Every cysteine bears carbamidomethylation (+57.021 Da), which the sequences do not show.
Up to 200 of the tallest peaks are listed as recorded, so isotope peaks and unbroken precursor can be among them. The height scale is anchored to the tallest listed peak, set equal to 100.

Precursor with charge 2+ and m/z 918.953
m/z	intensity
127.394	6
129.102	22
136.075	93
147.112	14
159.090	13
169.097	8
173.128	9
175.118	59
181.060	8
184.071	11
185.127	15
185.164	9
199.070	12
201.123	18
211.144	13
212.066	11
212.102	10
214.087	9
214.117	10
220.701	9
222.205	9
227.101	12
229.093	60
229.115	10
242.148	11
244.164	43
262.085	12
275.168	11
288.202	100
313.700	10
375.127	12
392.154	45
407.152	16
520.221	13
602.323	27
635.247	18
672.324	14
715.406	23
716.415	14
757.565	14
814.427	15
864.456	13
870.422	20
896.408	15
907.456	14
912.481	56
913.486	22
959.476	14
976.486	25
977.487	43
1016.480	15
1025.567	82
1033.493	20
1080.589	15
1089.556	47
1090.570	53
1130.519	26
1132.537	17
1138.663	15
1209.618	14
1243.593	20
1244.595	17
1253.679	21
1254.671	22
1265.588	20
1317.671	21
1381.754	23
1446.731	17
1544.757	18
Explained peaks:
* 175.12 = y1 +R
* 288.20 = y2 +I
* 602.32 = y5 +AQD
* 715.41 = y6 +I
* 976.49 = y8 +NM(ox)
* 1089.56 = y9 +I
* 1317.67 = y11 +DI
* 229.09 = b2 +NN
* 392.15 = b3 +Y
* 520.22 = b4 +Q
* 635.25 = b5 +D
* 912.48 = y8-CH4SO
* 1025.57 = y9-CH4SO
* 1253.68 = y11-CH4SO
* 212.07 = b2-NH3
* 375.13 = b3-NH3
* 407.15 = int(YQD)
* 136.08 = imm. Y
* 716.42 = y6+i
* 913.49 = y8-CH4SO+i
What it could be:
* NNYQDIINM(ox)IAQDIR	confident, 99%
Modified residues: oxidation on M9
Chemical formula: C77H125N23O27S
Theoretical neutral mass: 1835.8836 Da
Backbone bonds with an ion: 10 of 14
Source protein: Ras GTPase-activating-like protein IQGAP1,Ras GTPase-activating-like protein IQGAP3,Ras GTPase-activating-like protein IQGAP2 (MEDL_30399, A0A8S3S8P5)
Protein's organism: Mytilus edulis
Measured neutral mass: 1835.891 Da
Residues the ladder does not order: N8-M9, A11-D13

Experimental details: The origin of the sample is Mytilus edulis. Sample conditions: material: digestive gland mitochondria; extract: phosphoprotein enrichment; treatment: normoxic control. The digestion used trypsin. MS instrument: Q Exactive.